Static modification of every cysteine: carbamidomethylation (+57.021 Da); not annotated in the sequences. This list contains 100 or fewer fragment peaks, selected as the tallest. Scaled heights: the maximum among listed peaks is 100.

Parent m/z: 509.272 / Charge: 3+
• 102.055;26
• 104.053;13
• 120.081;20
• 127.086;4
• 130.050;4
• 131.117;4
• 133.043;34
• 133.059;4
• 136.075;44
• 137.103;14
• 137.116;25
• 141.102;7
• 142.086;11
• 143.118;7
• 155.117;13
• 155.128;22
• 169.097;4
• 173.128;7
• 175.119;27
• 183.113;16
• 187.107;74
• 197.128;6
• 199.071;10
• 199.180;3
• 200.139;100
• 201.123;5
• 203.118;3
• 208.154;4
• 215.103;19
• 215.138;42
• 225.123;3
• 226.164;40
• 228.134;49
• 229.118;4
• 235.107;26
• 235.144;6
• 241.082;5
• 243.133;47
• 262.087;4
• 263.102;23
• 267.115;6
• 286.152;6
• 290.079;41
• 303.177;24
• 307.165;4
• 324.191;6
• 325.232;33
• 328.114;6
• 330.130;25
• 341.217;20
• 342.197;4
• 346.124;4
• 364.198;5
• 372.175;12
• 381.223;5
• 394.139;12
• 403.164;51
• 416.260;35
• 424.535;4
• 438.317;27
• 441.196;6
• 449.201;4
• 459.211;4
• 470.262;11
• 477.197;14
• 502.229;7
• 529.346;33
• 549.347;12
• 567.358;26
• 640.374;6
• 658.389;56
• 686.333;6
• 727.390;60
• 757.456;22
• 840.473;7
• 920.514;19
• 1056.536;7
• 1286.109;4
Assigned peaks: y_1+ (155.128); y_2+ (226.164); y_3+ (325.232); y_4+ (438.317); y_5+ (567.358); y_6+ (727.390); y_6++ (364.198); y_7+ (840.473); y_9+ (1056.536); b_2+ (228.134); b_3+ (341.217); b_4+ (470.262); b_6+ (686.333); y_1-H2O+ (137.116); y_2-H2O+ (208.154); y_5-H2O+ (549.347); b_3-NH3+ (324.191); a_2+ (200.139); int EES-H2O (328.114); int EES (346.124); int LEE (372.175); int LCE (403.164); int LEES (459.211); int CELV (502.229); imm E (102.055); imm C(cam) (133.043)
Peptide call: NILEESLCELVAK[Label:13C(6)15N(2)]
ID confidence: confident
Other possibilities: none found
Chemical formula: C59[13C]6H112N14[15N]2O23S; Explained intensity: 43%; Backbone bonds with an ion: 10 of 12; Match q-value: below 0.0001; Source protein: DNA-dependent protein kinase catalytic subunit (PRKDC, P78527); Protein positions: 2335-2347; Order not fixed by the main ion series: N1-I2, E5-S6

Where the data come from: Sample source (organism): Homo sapiens. Conditions of this sample: strain: HEK293T; material: nuclear extract pull-down; extract: mononucleosome pull-down, in-gel digest; bait: H2AK119ub1 mononucleosome and unmodified H2A mononucleosome mixed. The peptides come from proteins digested with trypsin. Note that the data were acquired on Q Exactive with HCD fragmentation.